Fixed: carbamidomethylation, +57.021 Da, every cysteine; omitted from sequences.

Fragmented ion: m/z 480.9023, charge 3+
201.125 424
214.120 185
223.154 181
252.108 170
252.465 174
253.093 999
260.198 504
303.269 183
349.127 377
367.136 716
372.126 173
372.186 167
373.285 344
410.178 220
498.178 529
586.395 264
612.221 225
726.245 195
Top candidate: HDNMNNENVIIK
Estimated confidence: secure
Next best: none found
Precursor mass error: +1.6 ppm
Intensity explained: 69%
Bond coverage: 7 of 11
Order not shown by the fragments: H1-D2, N6-E7, N8-V9, I11-K12
Peak assignments:
253.093  b2
367.136  b3
498.178  b4
260.198  y2
349.127  b3-H2O
373.285  y3
586.395  y5
612.221  b5
214.120  NV internal

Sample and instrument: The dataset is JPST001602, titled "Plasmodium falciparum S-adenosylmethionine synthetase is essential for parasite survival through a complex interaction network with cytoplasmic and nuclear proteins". Conditions of this sample: organism: Plasmodium falciparum; strain: NF54; extract: streptavidin pull-down of biotinylated proteins; method: nanoLC-MS/MS Orbitrap Exploris 480 DDA positive mode. Peptides were produced with trypsin as the protease. Fragmentation | HCD.